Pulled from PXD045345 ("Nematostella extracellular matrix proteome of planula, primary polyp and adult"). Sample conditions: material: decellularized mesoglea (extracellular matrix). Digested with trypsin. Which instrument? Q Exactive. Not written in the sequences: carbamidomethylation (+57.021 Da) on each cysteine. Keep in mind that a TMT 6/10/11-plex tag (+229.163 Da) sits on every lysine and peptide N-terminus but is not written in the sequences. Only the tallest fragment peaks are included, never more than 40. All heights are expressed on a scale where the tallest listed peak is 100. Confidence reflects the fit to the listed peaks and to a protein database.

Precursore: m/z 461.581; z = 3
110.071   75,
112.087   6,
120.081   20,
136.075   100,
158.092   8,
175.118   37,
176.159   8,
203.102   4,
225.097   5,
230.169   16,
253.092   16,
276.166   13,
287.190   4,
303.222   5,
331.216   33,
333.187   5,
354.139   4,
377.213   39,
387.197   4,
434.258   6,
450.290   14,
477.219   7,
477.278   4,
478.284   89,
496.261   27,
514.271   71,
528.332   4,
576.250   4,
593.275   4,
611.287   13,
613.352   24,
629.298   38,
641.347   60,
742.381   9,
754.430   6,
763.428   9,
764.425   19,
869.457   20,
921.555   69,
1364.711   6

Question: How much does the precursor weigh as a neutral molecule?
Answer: The neutral mass is 1381.721 Da, from (m/z − 1.00728) × 3.

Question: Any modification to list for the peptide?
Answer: No modification to report.

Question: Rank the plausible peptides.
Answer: TFYIDHTTR, very high, 99%

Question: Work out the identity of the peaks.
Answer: 136.075 [imm. Y], 478.284 [b2], 110.071 [imm. H], 514.271 [y4], 641.347 [b3], 377.213 [y3], 629.298 [y5], 175.118 [y1], 331.216 [b1], 496.261 [y4-H2O], 613.352 [a3], 869.457 [b5], 120.081 [imm. F], 253.092 [int(DH)], 230.169 [intact tag], 450.290 [a2], 611.287 [y5-H2O], 276.166 [y2], 742.381 [y6], 158.092 [y1-NH3], 112.087 [imm. R-NH3], 754.430 [b4], 303.222 [a1], 225.097 [int(DH-CO)], 354.139 [int(DHT)], 203.102 [int(TT)]

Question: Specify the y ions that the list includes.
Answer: y1, y2, y3, y4, y5 and y6.

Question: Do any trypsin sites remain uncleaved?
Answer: No missed sites.